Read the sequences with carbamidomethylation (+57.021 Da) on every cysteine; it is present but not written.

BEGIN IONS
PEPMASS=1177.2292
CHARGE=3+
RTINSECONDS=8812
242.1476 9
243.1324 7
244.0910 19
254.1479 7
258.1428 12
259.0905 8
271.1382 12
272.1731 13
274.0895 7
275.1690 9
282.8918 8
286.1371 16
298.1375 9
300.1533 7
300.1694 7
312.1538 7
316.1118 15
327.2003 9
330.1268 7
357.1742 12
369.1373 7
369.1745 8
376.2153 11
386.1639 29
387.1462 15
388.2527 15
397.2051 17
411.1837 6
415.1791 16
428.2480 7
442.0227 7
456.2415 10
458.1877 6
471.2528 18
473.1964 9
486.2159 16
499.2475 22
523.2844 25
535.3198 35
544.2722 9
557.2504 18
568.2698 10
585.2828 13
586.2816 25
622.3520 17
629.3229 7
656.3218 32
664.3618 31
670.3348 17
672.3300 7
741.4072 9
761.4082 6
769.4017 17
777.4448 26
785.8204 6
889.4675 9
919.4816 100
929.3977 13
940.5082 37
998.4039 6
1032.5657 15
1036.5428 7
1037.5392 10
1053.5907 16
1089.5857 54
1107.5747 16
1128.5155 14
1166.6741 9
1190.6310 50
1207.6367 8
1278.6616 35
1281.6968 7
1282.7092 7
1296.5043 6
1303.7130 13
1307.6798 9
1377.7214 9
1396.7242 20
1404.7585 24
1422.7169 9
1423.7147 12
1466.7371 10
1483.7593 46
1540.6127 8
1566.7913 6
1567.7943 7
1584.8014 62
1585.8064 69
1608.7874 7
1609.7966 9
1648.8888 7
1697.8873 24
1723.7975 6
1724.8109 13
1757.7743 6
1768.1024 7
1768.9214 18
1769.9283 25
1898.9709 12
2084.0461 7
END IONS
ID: AAQDISPDMSLSYDDGSQMITITGLPAEVFQTK
How sure: 0.85
Other contenders: another sequence or form (prob. 0.15)
Modified residues: none
Formula: C152H241N37O55S2
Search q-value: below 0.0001
Order not shown by the fragments: A1-Q3, P7-M9, S10-Q18, M19-I20, P26-E28, Q31-K33
Marked peaks:
271.14: b3
298.14: PAE internal
300.15: AEV internal
357.17: QDI internal
369.14: b4-NH3
376.22: y3
386.16: b4
397.21: PAEV internal
471.25: a5
499.25: b5
523.28: y4
544.27: PAEVF internal
568.27: b6-H2O
586.28: b6
622.35: y5
672.33: PAEVFQ internal
919.48: y8
929.40: b9
1032.57: y9
1089.59: y10
1190.63: y11
1303.71: y12
1404.76: y13
1648.89: y15
Probable second peptide in the scan: AVVGEEALTSDDLLYLEFLQK, charge 2, m/z 1177.12; its peaks: y2 275.17, b4 327.20, y3 388.25, b5 456.24, y4 535.32, b6 585.28, b7 656.32, y5 664.36, b8 769.40, y6 777.44, y7 940.51, y8 1053.59, y9 1166.67, y10 1281.70, y11 1396.72, y12 1483.76, y13 1584.80, y14 1697.89, y15 1768.92

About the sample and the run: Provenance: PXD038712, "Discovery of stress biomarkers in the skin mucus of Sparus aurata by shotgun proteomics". In terms of species, the sample is from Sparus aurata. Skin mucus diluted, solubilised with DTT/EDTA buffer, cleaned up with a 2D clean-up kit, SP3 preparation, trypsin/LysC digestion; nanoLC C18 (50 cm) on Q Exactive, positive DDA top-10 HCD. For digestion, trypsin was used. Source instrument: Q Exactive.